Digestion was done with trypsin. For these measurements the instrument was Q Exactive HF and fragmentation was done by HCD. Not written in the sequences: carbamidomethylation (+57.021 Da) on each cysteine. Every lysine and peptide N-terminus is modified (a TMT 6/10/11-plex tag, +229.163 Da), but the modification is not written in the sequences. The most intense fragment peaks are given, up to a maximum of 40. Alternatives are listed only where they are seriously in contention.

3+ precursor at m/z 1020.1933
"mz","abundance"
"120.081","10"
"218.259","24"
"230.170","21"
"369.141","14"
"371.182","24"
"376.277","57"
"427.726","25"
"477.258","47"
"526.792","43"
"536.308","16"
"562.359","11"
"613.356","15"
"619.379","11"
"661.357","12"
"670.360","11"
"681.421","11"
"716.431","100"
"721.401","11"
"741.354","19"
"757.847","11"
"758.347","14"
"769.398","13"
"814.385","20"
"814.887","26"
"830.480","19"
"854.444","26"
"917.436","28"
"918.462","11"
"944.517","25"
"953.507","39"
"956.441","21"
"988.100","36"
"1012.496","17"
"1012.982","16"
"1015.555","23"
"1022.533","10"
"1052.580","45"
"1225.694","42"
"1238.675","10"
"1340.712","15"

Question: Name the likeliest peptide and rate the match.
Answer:
  DMQHLVVWTSEYDPLANNPGWK	0.99

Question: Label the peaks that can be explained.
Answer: y4 (716.431) | y1 (376.277) | b6^2 (477.258) | b7 (1052.580) | b7^2 (526.792) | y9 (1225.694) | b6 (953.507) | b13^2 (917.436) | b5 (854.444) | y6 (944.517) | b5^2 (427.726) | b4^2 (371.182) | y7 (1015.555) | whole tag (230.170) | y5 (830.480) | b4 (741.354) | y10 (1340.712) | y9^2 (613.356) | b11-H2O^2 (769.398) | b9-H2O^2 (661.357) | b9^2 (670.360) | y2 (562.359) | y3 (619.379) | b8 (1238.675)

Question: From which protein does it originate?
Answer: Neuroendocrine convertase 1 (Pcsk1, P28840), residues 406 to 427.